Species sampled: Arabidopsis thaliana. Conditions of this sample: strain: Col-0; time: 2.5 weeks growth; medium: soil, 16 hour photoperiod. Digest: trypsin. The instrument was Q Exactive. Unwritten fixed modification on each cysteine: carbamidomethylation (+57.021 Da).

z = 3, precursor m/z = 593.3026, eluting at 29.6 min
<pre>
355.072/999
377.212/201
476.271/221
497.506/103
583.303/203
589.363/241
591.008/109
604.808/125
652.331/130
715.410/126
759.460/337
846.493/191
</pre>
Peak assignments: 476.271 is y4, 583.303 is b5, 652.331 is b6-H2O, 759.460 is y7, 846.493 is y8
Call: KDPLESM[+15.9949]DSGILVTEK
Reliability: high
Modifications: oxidation on M7; Formula: C75H128N18O29S; Calculated mass: 1776.8815 Da; Matched intensity: 36%; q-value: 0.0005; Neutral mass: 1776.886 Da; Order not fixed by the main ion series: K1-E5, S6-D8, G10-L12, V13-K16